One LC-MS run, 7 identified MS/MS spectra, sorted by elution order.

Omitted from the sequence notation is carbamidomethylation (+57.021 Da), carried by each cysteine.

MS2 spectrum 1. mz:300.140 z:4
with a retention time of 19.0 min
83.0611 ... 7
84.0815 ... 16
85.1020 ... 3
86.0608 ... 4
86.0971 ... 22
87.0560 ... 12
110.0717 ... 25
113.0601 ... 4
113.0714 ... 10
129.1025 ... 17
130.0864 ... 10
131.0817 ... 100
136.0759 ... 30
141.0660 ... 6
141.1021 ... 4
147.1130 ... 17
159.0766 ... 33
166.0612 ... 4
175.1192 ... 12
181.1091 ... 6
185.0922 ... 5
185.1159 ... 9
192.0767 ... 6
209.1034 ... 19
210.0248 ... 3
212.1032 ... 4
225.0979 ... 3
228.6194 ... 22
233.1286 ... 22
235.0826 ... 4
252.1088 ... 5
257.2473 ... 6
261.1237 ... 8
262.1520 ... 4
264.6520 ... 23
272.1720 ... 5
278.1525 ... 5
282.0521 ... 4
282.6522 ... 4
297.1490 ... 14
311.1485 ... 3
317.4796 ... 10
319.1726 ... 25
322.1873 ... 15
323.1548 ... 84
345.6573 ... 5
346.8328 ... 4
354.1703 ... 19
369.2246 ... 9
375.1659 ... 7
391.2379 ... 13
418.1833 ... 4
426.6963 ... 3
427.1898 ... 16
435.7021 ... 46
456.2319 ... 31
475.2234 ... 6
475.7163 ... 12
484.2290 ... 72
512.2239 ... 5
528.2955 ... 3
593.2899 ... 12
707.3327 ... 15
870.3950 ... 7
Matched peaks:
175.1192: y1
262.1520: y2
319.1726: y3
456.2319: y4
228.6194: y4(2+)
593.2899: y5
297.1490: y5(2+)
707.3327: y6
354.1703: y6(2+)
870.3950: y7
435.7021: y7(2+)
484.2290: y8(2+)
323.1548: y8(3+)
346.8328: y9(3+)
159.0766: b2
345.6573: y6-17(2+)
426.6963: y7-18(2+)
427.1898: y7-17(2+)
475.2234: y8-18(2+)
475.7163: y8-17(2+)
141.0660: b2-18
212.1032: b3-18
131.0817: a2
233.1286: int. PY-28
252.1088: int. NH
261.1237: int. PY
375.1659: int. PYN
512.2239: int. PYNH
87.0560: imm(N)
110.0717: imm(H)
136.0759: imm(Y)
Matches:
- ASAPYNHHGSR selected as M+1: strong, 90%
Cleavages seen: 9 of 10
Stretches of unproven order: A1-S2

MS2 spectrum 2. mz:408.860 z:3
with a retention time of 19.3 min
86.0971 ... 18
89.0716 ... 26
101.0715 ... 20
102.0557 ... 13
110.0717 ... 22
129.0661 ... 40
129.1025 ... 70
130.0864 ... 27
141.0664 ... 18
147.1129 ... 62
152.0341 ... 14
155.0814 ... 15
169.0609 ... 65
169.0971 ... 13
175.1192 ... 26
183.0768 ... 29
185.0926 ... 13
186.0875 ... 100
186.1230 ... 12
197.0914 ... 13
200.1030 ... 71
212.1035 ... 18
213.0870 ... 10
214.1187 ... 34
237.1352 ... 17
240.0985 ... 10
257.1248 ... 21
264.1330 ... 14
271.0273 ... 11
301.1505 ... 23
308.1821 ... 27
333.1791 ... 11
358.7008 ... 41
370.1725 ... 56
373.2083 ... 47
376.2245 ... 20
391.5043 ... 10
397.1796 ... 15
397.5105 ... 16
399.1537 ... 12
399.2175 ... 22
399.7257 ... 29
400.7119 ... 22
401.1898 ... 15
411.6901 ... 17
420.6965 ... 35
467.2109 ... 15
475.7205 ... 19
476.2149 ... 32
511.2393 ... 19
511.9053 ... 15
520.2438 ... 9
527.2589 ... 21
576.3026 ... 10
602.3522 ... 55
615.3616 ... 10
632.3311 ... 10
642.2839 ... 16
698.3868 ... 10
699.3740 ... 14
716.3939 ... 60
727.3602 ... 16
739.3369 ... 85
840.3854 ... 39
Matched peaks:
147.1129: y1
333.1791: y3
527.2589: y5
264.1330: y5(2+)
642.2839: y6
739.3369: y7
370.1725: y7(2+)
840.3854: y8
420.6965: y8(2+)
520.2438: y10(2+)
186.0875: b2
257.1248: b3
129.1025: y1-18
130.0864: y1-17
411.6901: y8-18(2+)
475.7205: y9-18(2+)
476.2149: y9-17(2+)
511.2393: y10-18(2+)
169.0609: b2-17
240.0985: b3-17
185.0926: int. PD-28
200.1030: int. QA
213.0870: int. PD
301.1505: int. AQT
101.0715: imm(Q)
110.0717: imm(H)
Matches:
- GQAQTPDGHADK: very strong, 99%
Cleavages seen: 8 of 11
Stretches of unproven order: G1-Q2, G8-H9, A10-D11

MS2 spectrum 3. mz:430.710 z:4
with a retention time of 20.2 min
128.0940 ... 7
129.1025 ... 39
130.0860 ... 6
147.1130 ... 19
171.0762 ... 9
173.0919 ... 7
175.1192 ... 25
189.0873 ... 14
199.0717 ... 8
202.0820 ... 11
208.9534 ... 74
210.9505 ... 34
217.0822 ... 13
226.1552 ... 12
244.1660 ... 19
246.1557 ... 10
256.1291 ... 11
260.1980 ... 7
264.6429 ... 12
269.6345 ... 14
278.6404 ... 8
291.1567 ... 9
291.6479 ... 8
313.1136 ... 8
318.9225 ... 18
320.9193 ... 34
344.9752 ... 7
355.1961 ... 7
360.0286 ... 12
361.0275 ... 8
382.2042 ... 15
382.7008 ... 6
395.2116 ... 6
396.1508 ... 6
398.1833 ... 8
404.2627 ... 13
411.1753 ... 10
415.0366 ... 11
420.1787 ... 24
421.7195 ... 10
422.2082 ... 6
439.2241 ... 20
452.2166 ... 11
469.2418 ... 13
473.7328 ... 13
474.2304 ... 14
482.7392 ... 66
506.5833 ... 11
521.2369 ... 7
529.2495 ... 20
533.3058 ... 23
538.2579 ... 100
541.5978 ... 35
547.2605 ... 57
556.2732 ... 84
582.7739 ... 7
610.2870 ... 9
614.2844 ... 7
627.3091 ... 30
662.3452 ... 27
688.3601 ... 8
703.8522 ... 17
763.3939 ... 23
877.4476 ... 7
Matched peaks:
175.1192: y1
404.2627: y3
533.3058: y4
662.3452: y5
763.3939: y6
382.2042: y6(2+)
877.4476: y7
439.2241: y7(2+)
482.7392: y8(2+)
547.2605: y9(2+)
582.7739: y10(2+)
226.1552: b2
355.1961: b3
469.2418: b4
556.2732: b5
278.6404: b5(2+)
627.3091: b6
473.7328: y8-18(2+)
474.2304: y8-17(2+)
452.2166: b4-17
538.2579: b5-18
269.6345: b5-18(2+)
610.2870: b6-17
189.0873: int. ES-28
199.0717: int. ES-18
202.0820: int. NS
217.0822: int. ES
Matches:
- KPENSAESNTEETKR: very strong, 99%
Cleavages seen: 12 of 14
Stretches of unproven order: K1-P2, T13-K14

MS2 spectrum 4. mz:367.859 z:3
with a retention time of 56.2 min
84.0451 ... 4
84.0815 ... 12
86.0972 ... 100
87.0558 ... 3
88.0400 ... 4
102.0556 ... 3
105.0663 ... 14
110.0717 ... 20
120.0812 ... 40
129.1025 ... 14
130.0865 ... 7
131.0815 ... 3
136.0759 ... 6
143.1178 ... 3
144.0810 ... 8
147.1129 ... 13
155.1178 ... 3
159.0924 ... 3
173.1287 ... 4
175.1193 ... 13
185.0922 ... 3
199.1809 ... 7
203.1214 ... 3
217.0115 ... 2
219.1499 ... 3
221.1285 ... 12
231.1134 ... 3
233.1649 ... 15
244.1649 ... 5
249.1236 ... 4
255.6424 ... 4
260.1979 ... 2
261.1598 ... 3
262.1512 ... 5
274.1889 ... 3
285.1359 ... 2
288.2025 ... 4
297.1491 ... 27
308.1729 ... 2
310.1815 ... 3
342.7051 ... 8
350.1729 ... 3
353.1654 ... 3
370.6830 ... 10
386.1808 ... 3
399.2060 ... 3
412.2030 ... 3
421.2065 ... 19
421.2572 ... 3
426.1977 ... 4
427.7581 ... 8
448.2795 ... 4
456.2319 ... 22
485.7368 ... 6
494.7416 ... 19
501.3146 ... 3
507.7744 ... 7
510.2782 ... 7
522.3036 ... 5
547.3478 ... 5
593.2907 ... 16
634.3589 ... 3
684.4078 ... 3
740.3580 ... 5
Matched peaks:
175.1193: y1
262.1512: y2
399.2060: y3
456.2319: y4
593.2907: y5
297.1491: y5(2+)
740.3580: y6
370.6830: y6(2+)
421.2065: y7(2+)
494.7416: y8(2+)
261.1598: b2
412.2030: y7-18(2+)
485.7368: y8-18(2+)
233.1649: a2
221.1285: int. FT-28
231.1134: int. FT-18
249.1236: int. FT
285.1359: int. FH
386.1808: int. TFH
86.0972: imm(L/I)
110.0717: imm(H)
120.0812: imm(F)
Matches:
- LFTFHGHSR: very strong, 99%
Cleavages seen: 8 of 8
Stretches of unproven order: none

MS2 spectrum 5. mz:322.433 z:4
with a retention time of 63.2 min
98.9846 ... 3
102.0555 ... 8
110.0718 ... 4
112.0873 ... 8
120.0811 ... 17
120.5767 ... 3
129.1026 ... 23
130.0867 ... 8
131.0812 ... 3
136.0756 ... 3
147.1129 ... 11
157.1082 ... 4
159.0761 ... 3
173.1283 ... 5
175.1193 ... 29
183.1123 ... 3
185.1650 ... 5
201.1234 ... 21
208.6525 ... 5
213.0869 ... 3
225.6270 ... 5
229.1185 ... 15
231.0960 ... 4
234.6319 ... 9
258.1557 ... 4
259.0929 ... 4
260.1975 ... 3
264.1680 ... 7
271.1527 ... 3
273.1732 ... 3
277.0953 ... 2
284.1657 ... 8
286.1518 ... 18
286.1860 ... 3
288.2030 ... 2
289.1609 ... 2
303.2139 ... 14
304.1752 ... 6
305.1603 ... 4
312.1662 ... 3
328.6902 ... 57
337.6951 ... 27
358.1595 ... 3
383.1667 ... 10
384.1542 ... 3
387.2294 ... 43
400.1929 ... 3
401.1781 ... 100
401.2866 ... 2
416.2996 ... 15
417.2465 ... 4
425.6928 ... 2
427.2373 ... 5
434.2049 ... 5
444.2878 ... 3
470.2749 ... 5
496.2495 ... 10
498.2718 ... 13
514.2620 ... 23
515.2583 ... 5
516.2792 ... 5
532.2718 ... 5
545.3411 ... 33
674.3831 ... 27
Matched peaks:
175.1193: y1
303.2139: y2
416.2996: y3
208.6525: y3(2+)
545.3411: y4
273.1732: y4(2+)
674.3831: y5
337.6951: y5(2+)
387.2294: y6(2+)
286.1518: b2
401.1781: b3
514.2620: b4
157.1082: y1-18
286.1860: y2-17
264.1680: y4-18(2+)
328.6902: y5-18(2+)
383.1667: b3-18
384.1542: b3-17
496.2495: b4-18
258.1557: a2
201.1234: int. DL-28
229.1185: int. DL
231.0960: int. EE-28
259.0929: int. EE
358.1595: int. EDL
102.0555: imm(E)
112.0873: imm(R-17)
Matches:
- REDLVEEIKR: very strong, 99%
Cleavages seen: 8 of 9
Stretches of unproven order: R1-E2

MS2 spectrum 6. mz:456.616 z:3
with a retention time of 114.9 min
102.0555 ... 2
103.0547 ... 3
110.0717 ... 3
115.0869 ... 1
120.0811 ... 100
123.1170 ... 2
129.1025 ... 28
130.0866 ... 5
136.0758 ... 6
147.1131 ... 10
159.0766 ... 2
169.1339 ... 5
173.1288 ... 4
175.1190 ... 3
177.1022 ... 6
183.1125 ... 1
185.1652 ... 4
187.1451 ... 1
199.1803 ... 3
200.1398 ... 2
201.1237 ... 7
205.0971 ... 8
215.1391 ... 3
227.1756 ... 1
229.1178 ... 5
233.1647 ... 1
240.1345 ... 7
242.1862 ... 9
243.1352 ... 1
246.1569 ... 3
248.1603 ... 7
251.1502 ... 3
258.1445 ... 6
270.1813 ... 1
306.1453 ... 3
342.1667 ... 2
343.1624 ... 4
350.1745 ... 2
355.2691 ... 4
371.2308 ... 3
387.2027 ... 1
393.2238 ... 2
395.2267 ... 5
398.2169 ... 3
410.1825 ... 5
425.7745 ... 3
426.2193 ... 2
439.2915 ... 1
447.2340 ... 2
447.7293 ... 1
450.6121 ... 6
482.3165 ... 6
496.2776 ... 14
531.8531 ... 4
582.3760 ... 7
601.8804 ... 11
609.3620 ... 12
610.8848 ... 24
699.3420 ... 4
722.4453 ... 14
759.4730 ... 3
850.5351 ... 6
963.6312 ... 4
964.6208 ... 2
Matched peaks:
147.1131: y1
248.1603: y2
395.2267: y3
496.2776: y4
609.3620: y5
722.4453: y6
850.5351: y7
425.7745: y7(2+)
963.6312: y8
482.3165: y8(2+)
531.8531: y9(2+)
582.3760: y10(2+)
610.8848: y11(2+)
205.0971: b2
306.1453: b3
759.4730: b7
129.1025: y1-18
130.0866: y1-17
601.8804: y11-18(2+)
387.2027: b4-18
177.1022: a2
450.6121: p-18(3+)
159.0766: int. GT
173.1288: int. TV-28
183.1125: int. TV-18
187.1451: int. IT-28
199.1803: int. II-28
201.1237: int. TV
215.1391: int. IT
227.1756: int. II
240.1345: int. GTV-18
242.1862: int. LK
258.1445: int. GTV
350.1745: int. TFT
355.2691: int. LKI
371.2308: int. GTVL
120.0811: imm(F)
Matches:
- FGTVLKIITFTK: very strong, 99%
Cleavages seen: 11 of 11
Stretches of unproven order: none

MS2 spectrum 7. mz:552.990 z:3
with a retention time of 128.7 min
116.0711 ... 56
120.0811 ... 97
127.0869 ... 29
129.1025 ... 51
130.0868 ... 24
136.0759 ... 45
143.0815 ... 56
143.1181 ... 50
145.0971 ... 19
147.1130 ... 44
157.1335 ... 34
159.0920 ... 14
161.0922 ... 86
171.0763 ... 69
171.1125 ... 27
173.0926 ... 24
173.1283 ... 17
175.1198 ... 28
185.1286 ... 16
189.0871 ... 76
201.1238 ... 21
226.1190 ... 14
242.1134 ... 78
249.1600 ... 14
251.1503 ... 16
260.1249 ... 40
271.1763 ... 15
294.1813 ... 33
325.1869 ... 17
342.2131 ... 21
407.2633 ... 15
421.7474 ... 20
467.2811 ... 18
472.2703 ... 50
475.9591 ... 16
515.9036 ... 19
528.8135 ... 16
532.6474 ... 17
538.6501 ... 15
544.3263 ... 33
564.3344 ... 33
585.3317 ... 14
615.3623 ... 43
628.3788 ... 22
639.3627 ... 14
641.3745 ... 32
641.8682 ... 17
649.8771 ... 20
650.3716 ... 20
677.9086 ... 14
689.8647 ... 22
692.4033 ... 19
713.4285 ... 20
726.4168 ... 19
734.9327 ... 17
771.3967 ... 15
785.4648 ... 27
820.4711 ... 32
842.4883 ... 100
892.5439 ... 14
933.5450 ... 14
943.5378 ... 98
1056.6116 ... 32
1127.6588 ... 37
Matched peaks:
147.1130: y1
294.1813: y2
407.2633: y3
544.3263: y4
615.3623: y5
785.4648: y7
842.4883: y8
421.7474: y8(2+)
943.5378: y9
472.2703: y9(2+)
1056.6116: y10
528.8135: y10(2+)
1127.6588: y11
564.3344: y11(2+)
649.8771: y12(2+)
734.9327: y14(2+)
189.0871: b2
260.1249: b3
129.1025: y1-18
130.0868: y1-17
641.3745: y12-17(2+)
726.4168: y14-17(2+)
171.0763: b2-18
242.1134: b3-18
161.0922: a2
143.1181: int. AV-28
145.0971: int. TA-28
157.1335: int. AL-28
171.1125: int. AV
173.0926: int. TA
185.1286: int. AL
251.1503: int. HL
271.1763: int. VK[Carbamyl]
342.2131: int. AVK[Carbamyl]
120.0811: imm(F)
Matches:
- STAVK[Carbamyl]ALTGGIAHLFK: very strong, 98%
Cleavages seen: 13 of 15
Stretches of unproven order: S1-T2, G10-I11

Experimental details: Biological source: Homo sapiens. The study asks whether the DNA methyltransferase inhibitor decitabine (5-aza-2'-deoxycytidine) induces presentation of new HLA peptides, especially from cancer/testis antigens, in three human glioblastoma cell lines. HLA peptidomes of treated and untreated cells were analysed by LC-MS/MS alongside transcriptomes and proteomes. Ions fragmented via HCD.